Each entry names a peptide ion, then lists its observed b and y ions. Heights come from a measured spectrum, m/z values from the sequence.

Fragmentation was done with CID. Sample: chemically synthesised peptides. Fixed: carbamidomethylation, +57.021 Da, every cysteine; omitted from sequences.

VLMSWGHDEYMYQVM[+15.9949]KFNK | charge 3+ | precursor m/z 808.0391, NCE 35
MZ 261.156 h 0.033 assignment y2,
MZ 342.181 h 0.022 assignment y5++,
MZ 344.200 h 0.033 assignment b3,
MZ 408.224 h 0.087 assignment y3,
MZ 431.232 h 0.033 assignment b4,
MZ 455.744 h 0.043 assignment y7++,
MZ 463.713 h 0.043 assignment b8++,
MZ 536.319 h 0.054 assignment y4,
MZ 537.276 h 0.076 assignment y8++,
MZ 602.796 h 0.022 assignment y9++,
MZ 609.766 h 0.033 assignment b10++,
MZ 617.312 h 0.043 assignment b5,
MZ 674.333 h 0.022 assignment b6,
MZ 675.286 h 0.076 assignment b11++,
MZ 683.354 h 0.098 assignment y5,
MZ 684.328 h 0.087 assignment y10++,
MZ 748.849 h 0.054 assignment y11++,
MZ 756.818 h 0.043 assignment b12++,
MZ 782.423 h 0.109 assignment y6,
MZ 820.847 h 0.022 assignment b13++,
MZ 870.381 h 0.043 assignment b14++,
MZ 874.892 h 0.109 assignment y13++,
MZ 903.403 h 0.630 assignment y14++,
MZ 910.482 h 0.076 assignment y7,
MZ 926.419 h 0.054 assignment b8,
MZ 943.899 h 0.054 assignment b15++,
MZ 996.443 h 0.380 assignment y15++,
MZ 1007.947 h 0.076 assignment b16++,
MZ 1039.959 h 0.804 assignment y16++,
MZ 1055.462 h 0.065 assignment b9,
MZ 1073.545 h 0.272 assignment y8,
MZ 1081.481 h 0.109 assignment b17++,
MZ 1105.479 h 1.000 assignment y17++,
MZ 1138.502 h 0.130 assignment b18++,
MZ 1162.021 h 0.076 assignment y18++,
MZ 1204.585 h 0.022 assignment y9,
MZ 1218.525 h 0.109 assignment b10,
MZ 1349.565 h 0.109 assignment b11,
MZ 1512.629 h 0.022 assignment b12

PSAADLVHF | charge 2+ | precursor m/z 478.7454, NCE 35
MZ 166.086 h 0.160 assignment y1,
MZ 185.092 h 0.150 assignment b2,
MZ 256.129 h 0.080 assignment b3,
MZ 303.145 h 0.400 assignment y2,
MZ 327.166 h 0.080 assignment b4,
MZ 351.184 h 0.020 assignment y6++,
MZ 386.703 h 0.050 assignment y7++,
MZ 396.206 h 1.000 assignment b8++,
MZ 402.214 h 0.070 assignment y3,
MZ 430.219 h 0.030 assignment y8++,
MZ 442.193 h 0.570 assignment b5,
MZ 515.298 h 0.450 assignment y4,
MZ 555.277 h 0.070 assignment b6,
MZ 630.325 h 0.180 assignment y5,
MZ 654.346 h 0.200 assignment b7,
MZ 701.362 h 0.200 assignment y6,
MZ 772.399 h 0.480 assignment y7,
MZ 791.405 h 0.160 assignment b8,
MZ 859.431 h 0.310 assignment y8

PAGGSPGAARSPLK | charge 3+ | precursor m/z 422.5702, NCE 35
MZ 130.602 h 0.020 assignment y2++,
MZ 147.113 h 0.040 assignment y1,
MZ 169.097 h 0.060 assignment b2,
MZ 226.119 h 0.020 assignment b3,
MZ 283.140 h 0.010 assignment b4,
MZ 336.214 h 0.040 assignment y6++,
MZ 357.250 h 0.020 assignment y3,
MZ 370.172 h 0.030 assignment b5,
MZ 371.732 h 0.020 assignment y7++,
MZ 400.243 h 0.030 assignment y8++,
MZ 411.714 h 0.030 assignment b10++,
MZ 448.769 h 0.110 assignment y9++,
MZ 455.230 h 0.030 assignment b11++,
MZ 467.225 h 0.020 assignment b6,
MZ 492.285 h 0.030 assignment y10++,
MZ 503.757 h 0.020 assignment b12++,
MZ 520.796 h 0.050 assignment y11++,
MZ 524.246 h 0.030 assignment b7,
MZ 549.307 h 1.000 assignment y12++,
MZ 560.299 h 0.150 assignment b13++,
MZ 584.825 h 0.360 assignment y13++,
MZ 600.383 h 0.020 assignment y5,
MZ 671.420 h 0.020 assignment y6

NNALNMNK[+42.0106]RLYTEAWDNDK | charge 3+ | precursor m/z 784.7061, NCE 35
MZ 229.093 h 0.050 assignment b2,
MZ 262.140 h 0.010 assignment y2,
MZ 300.130 h 0.180 assignment b3,
MZ 376.183 h 0.070 assignment y3,
MZ 413.214 h 0.080 assignment b4,
MZ 439.188 h 0.010 assignment y7++,
MZ 489.712 h 0.030 assignment y8++,
MZ 491.210 h 0.100 assignment y4,
MZ 527.257 h 0.040 assignment b5,
MZ 549.777 h 0.080 assignment b9++,
MZ 571.243 h 0.260 assignment y9++,
MZ 606.319 h 0.170 assignment b10++,
MZ 658.298 h 0.060 assignment b6,
MZ 677.289 h 0.220 assignment y5,
MZ 687.851 h 0.260 assignment b11++,
MZ 705.836 h 0.120 assignment y11++,
MZ 738.375 h 0.170 assignment b12++,
MZ 748.326 h 0.200 assignment y6,
MZ 772.341 h 0.070 assignment b7,
MZ 790.889 h 0.010 assignment y12++,
MZ 802.896 h 0.090 assignment b13++,
MZ 838.415 h 0.180 assignment b14++,
MZ 847.910 h 0.120 assignment y13++,
MZ 877.369 h 0.160 assignment y7,
MZ 913.431 h 0.250 assignment y14++,
MZ 931.454 h 0.110 assignment b15++,
MZ 942.446 h 0.030 assignment b8,
MZ 970.452 h 0.950 assignment y15++,
MZ 978.416 h 0.430 assignment y8,
MZ 988.968 h 0.050 assignment b16++,
MZ 1026.994 h 1.000 assignment y16++,
MZ 1045.989 h 0.040 assignment b17++,
MZ 1062.513 h 0.830 assignment y17++,
MZ 1098.547 h 0.040 assignment b9,
MZ 1103.503 h 0.070 assignment b18++,
MZ 1119.534 h 0.040 assignment y18++,
MZ 1141.480 h 0.200 assignment y9,
MZ 1211.631 h 0.020 assignment b10,
MZ 1254.564 h 0.020 assignment y10,
MZ 1374.695 h 0.020 assignment b11

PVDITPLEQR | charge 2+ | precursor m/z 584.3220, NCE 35
MZ 197.128 h 0.090 assignment b2,
MZ 303.178 h 0.070 assignment y2,
MZ 312.155 h 0.310 assignment b3,
MZ 425.239 h 0.280 assignment b4,
MZ 432.220 h 0.030 assignment y3,
MZ 526.287 h 0.390 assignment b5,
MZ 535.796 h 0.020 assignment y9++,
MZ 545.304 h 0.010 assignment y4,
MZ 642.357 h 1.000 assignment y5,
MZ 743.405 h 0.700 assignment y6,
MZ 856.489 h 0.190 assignment y7,
MZ 865.467 h 0.050 assignment b8,
MZ 971.516 h 0.740 assignment y8,
MZ 993.525 h 0.010 assignment b9,
MZ 1070.584 h 0.030 assignment y9

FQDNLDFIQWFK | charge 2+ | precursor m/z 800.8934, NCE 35
MZ 276.134 h 0.190 assignment b2,
MZ 294.181 h 0.140 assignment y2,
MZ 391.161 h 0.100 assignment b3,
MZ 480.261 h 0.430 assignment y3,
MZ 505.204 h 0.060 assignment b4,
MZ 605.816 h 0.020 assignment y9++,
MZ 608.319 h 0.680 assignment y4,
MZ 618.288 h 0.250 assignment b5,
MZ 663.330 h 0.010 assignment y10++,
MZ 721.403 h 0.370 assignment y5,
MZ 727.359 h 0.120 assignment y11++,
MZ 733.315 h 0.220 assignment b6,
MZ 868.472 h 0.490 assignment y6,
MZ 880.384 h 0.090 assignment b7,
MZ 983.499 h 1.000 assignment y7,
MZ 993.468 h 0.240 assignment b8,
MZ 1096.583 h 0.220 assignment y8,
MZ 1121.526 h 0.170 assignment b9,
MZ 1210.625 h 0.220 assignment y9,
MZ 1307.605 h 0.130 assignment b10,
MZ 1325.652 h 0.890 assignment y10,
MZ 1454.674 h 0.100 assignment b11

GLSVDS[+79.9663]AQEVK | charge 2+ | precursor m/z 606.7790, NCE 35
MZ 246.181 h 0.110 assignment y2,
MZ 258.145 h 0.110 assignment b3,
MZ 357.213 h 0.120 assignment b4,
MZ 371.163 h 0.010 assignment y6++,
MZ 375.224 h 0.150 assignment y3,
MZ 428.676 h 0.050 assignment y7++,
MZ 472.240 h 0.220 assignment b5,
MZ 478.210 h 0.080 assignment y8++,
MZ 503.282 h 0.180 assignment y4,
MZ 521.726 h 0.700 assignment y9++,
MZ 574.320 h 0.380 assignment y5,
MZ 578.268 h 1.000 assignment y10++,
MZ 710.276 h 0.020 assignment b7,
MZ 741.318 h 0.190 assignment y6,
MZ 838.334 h 0.040 assignment b8,
MZ 856.345 h 0.390 assignment y7,
MZ 955.413 h 0.110 assignment y8,
MZ 967.377 h 0.110 assignment b9,
MZ 1042.445 h 0.190 assignment y9,
MZ 1066.445 h 0.160 assignment b10

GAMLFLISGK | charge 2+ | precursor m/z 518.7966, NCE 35
MZ 204.134 h 0.156 assignment y2,
MZ 260.106 h 0.208 assignment b3,
MZ 291.166 h 0.468 assignment y3,
MZ 373.190 h 0.299 assignment b4,
MZ 389.247 h 0.026 assignment y7++,
MZ 404.250 h 0.286 assignment y4,
MZ 454.767 h 1.000 assignment y8++,
MZ 490.286 h 0.247 assignment y9++,
MZ 633.343 h 0.234 assignment b6,
MZ 664.403 h 0.701 assignment y6,
MZ 746.427 h 0.377 assignment b7,
MZ 777.487 h 0.273 assignment y7,
MZ 833.459 h 0.312 assignment b8,
MZ 890.480 h 0.052 assignment b9,
MZ 908.527 h 0.091 assignment y8

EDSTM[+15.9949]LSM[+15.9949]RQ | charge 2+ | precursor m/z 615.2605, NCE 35
MZ 245.077 h 0.099 assignment b2,
MZ 303.178 h 0.253 assignment y2,
MZ 325.668 h 0.022 assignment y5++,
MZ 332.109 h 0.022 assignment b3,
MZ 399.186 h 0.044 assignment y6++,
MZ 433.157 h 0.033 assignment b4,
MZ 450.213 h 0.417 assignment y3,
MZ 493.226 h 0.242 assignment y8++,
MZ 537.245 h 1.000 assignment y4,
MZ 542.226 h 0.571 assignment b9++,
MZ 550.739 h 0.187 assignment y9++,
MZ 580.192 h 0.143 assignment b5,
MZ 650.329 h 0.517 assignment y5,
MZ 693.276 h 0.154 assignment b6,
MZ 780.308 h 0.077 assignment b7,
MZ 797.364 h 0.220 assignment y6,
MZ 898.412 h 0.077 assignment y7,
MZ 927.343 h 0.088 assignment b8,
MZ 985.444 h 0.198 assignment y8,
MZ 1083.445 h 0.253 assignment b9,
MZ 1100.471 h 0.011 assignment y9

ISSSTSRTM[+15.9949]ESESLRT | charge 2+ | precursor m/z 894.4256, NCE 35
MZ 476.283 h 0.333 assignment y4,
MZ 692.357 h 0.667 assignment y6,
MZ 834.896 h 1.000 assignment b15++,
MZ 1096.494 h 0.333 assignment b10,
MZ 1312.616 h 0.333 assignment y11

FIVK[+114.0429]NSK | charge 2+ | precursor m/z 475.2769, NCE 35
MZ 147.113 h 0.010 assignment y1,
MZ 234.145 h 0.070 assignment y2,
MZ 261.160 h 0.330 assignment b2,
MZ 345.201 h 0.170 assignment y5++,
MZ 348.188 h 0.090 assignment y3,
MZ 360.228 h 0.060 assignment b3,
MZ 401.743 h 0.050 assignment y6++,
MZ 590.326 h 0.240 assignment y4,
MZ 602.366 h 0.060 assignment b4,
MZ 689.394 h 1.000 assignment y5,
MZ 716.409 h 0.030 assignment b5,
MZ 802.478 h 0.050 assignment y6,
MZ 803.441 h 0.040 assignment b6

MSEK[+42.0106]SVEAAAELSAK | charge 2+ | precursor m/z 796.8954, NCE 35
MZ 305.182 h 0.150 assignment y3,
MZ 348.122 h 0.020 assignment b3,
MZ 417.189 h 0.020 assignment b7++,
MZ 418.266 h 0.150 assignment y4,
MZ 488.226 h 0.020 assignment b9++,
MZ 518.228 h 0.220 assignment b4,
MZ 523.745 h 0.010 assignment b10++,
MZ 538.285 h 0.010 assignment y11++,
MZ 547.309 h 0.260 assignment y5,
MZ 588.266 h 0.020 assignment b11++,
MZ 605.260 h 0.100 assignment b5,
MZ 618.346 h 0.440 assignment y6,
MZ 623.338 h 0.100 assignment y12++,
MZ 644.808 h 0.020 assignment b12++,
MZ 687.859 h 0.190 assignment y13++,
MZ 689.383 h 0.490 assignment y7,
MZ 704.328 h 0.140 assignment b6,
MZ 723.843 h 0.020 assignment b14++,
MZ 731.375 h 0.100 assignment y14++,
MZ 760.420 h 0.550 assignment y8,
MZ 833.371 h 0.110 assignment b7,
MZ 889.463 h 1.000 assignment y9,
MZ 904.408 h 0.150 assignment b8,
MZ 975.445 h 0.160 assignment b9,
MZ 988.531 h 0.490 assignment y10,
MZ 1046.482 h 0.130 assignment b10,
MZ 1075.563 h 0.900 assignment y11,
MZ 1175.525 h 0.120 assignment b11,
MZ 1245.668 h 0.200 assignment y12,
MZ 1288.609 h 0.170 assignment b12,
MZ 1374.711 h 0.030 assignment y13,
MZ 1375.641 h 0.070 assignment b13,
MZ 1446.678 h 0.030 assignment b14,
MZ 1461.743 h 0.020 assignment y14

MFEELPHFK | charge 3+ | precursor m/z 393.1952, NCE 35
MZ 264.650 h 0.060 assignment y4++,
MZ 279.116 h 0.130 assignment b2,
MZ 294.181 h 0.030 assignment y2,
MZ 321.192 h 0.080 assignment y5++,
MZ 385.713 h 0.020 assignment y6++,
MZ 408.159 h 0.010 assignment b3,
MZ 431.240 h 0.020 assignment y3,
MZ 450.235 h 0.260 assignment y7++,
MZ 523.769 h 1.000 assignment y8++,
MZ 528.293 h 0.180 assignment y4,
MZ 537.201 h 0.050 assignment b4,
MZ 641.377 h 0.040 assignment y5,
MZ 770.420 h 0.080 assignment y6